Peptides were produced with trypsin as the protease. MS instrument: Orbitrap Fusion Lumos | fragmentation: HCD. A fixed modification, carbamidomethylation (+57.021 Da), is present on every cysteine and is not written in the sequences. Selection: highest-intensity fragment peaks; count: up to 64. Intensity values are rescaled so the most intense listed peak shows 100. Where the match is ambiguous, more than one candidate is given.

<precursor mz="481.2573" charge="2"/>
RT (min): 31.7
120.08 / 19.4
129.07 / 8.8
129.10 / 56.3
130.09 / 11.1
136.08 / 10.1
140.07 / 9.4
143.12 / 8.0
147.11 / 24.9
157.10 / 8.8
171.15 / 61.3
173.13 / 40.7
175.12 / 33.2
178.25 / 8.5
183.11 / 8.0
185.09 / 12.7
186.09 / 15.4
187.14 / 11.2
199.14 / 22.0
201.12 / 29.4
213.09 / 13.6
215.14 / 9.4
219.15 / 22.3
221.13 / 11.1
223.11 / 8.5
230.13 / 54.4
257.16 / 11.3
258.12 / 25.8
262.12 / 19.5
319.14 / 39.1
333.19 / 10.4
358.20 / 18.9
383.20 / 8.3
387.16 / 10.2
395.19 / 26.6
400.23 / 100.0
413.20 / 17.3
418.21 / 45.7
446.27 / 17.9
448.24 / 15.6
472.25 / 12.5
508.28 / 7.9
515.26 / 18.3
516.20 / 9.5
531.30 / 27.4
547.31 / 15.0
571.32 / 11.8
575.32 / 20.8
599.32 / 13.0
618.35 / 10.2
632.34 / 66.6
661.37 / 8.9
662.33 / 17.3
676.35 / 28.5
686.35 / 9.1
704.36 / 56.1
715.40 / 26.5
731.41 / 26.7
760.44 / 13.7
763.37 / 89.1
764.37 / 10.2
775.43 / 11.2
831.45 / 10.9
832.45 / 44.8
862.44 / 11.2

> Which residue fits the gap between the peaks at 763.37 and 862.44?
The observed gap, 99.07, agrees with the residue mass of valine (V), 99.07.

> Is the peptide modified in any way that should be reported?
None.

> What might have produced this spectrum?
VVTFDPQR
Conf.: confident, 99%
Also possible: none in contention

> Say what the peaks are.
{"y(1)": 175.12, "y(3)": 400.23, "y(4)": 515.26, "y(5)": 662.33, "y(6)": 763.37, "y(7)": 862.44, "b(2)": 199.14, "y(3)-NH3": 383.20, "a(2)": 171.15, "parent-H2O++": 472.25, "Imm-F": 120.08}

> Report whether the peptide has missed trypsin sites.
Zero missed sites.

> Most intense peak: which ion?
The m/z 400.23 peak is y(3), meaning the last 3 residues (PQR), charge 1+.

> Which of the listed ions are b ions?
b2.